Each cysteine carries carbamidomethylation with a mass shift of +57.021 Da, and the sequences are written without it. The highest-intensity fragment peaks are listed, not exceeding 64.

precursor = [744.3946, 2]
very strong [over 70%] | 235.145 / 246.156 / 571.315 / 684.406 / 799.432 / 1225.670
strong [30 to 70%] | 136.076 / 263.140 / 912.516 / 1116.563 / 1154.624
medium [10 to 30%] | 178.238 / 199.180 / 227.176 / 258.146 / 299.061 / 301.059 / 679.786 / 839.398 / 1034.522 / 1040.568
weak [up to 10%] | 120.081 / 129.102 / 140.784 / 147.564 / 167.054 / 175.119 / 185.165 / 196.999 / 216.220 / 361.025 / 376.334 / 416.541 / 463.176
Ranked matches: {"YVANQLDLPLDAR": 0.99}
Mods: none; Molecular formula: C66H106N18O21; Precursor error: -2.2 ppm; Bonds covered: 9 of 12; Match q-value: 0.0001; Residues whose order the peaks leave open: Y1-V2, P9-D11
Annotation: 136.076 imm Y; 175.119 y1; 235.145 a2; 246.156 y2; 263.140 b2; 571.315 y5; 684.406 y6; 799.432 y7; 912.516 y8; 1040.568 y9; 1154.624 y10; 1225.670 y11

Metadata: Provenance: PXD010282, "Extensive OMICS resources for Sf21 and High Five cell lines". Organisms in this study: Spodoptera frugiperda and Trichoplusia ni. Conditions of this sample: strain: High Five; material: cells; extract: tryptic peptides, high pH reversed-phase prefractionated; method: MaxQuant Andromeda peak list, HCD FTMS. enzyme=trypsin. Where isotope peaks gave a fragment's charge, it was converted to its singly charged m/z.